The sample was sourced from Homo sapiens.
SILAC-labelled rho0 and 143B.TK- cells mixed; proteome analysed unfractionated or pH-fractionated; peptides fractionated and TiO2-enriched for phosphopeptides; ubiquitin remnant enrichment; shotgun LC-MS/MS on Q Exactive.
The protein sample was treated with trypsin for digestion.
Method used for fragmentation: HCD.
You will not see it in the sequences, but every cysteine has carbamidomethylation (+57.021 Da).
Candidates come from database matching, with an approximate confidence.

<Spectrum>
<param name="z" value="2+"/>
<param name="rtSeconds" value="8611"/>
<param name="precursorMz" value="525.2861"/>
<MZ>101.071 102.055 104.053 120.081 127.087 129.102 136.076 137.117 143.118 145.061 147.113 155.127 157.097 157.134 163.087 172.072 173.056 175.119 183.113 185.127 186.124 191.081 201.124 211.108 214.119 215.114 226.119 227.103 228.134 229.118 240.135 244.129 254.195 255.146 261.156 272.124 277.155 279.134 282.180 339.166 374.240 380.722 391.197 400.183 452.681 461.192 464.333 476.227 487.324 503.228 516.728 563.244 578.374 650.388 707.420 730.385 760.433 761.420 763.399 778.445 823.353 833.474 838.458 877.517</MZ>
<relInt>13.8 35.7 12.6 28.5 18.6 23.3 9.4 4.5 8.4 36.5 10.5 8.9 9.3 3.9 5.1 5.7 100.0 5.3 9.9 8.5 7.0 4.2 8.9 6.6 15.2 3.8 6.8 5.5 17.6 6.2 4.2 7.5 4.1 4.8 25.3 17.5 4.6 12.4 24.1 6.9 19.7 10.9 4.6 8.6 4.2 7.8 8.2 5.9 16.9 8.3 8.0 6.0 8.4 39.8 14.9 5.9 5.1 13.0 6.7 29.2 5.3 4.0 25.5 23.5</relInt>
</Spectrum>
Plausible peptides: {"(+43.01)-EVQYLLNK": 0.99}
PTMs: carbamylation on the N-terminus
Elemental formula: C47H76N12O15
Calculated mass: 1048.5553 Da
Error: +2.2 ppm
Explained intensity: 55%
Bonds covered: 7 of 7
Protein match: Hypoxia up-regulated protein 1 (HYOU1, Q9Y4L1)
Protein positions: 901-908
Protein's organism: Homo sapiens
Neutral mass: 1048.558 Da
Order not shown by the fragments: none
Peak annotations:
147.113,y1
261.156,y2
374.240,y3
487.324,y4
650.388,y5
778.445,y6
877.517,y7
173.056,b1
272.124,b2
400.183,b3
563.244,b4
129.102,y1-18
761.420,y6-17
145.061,a1
244.129,a2
228.134,internal VQ
277.155,internal YL
391.197,internal VQY
101.071,immonium Q
102.055,immonium E
136.076,immonium Y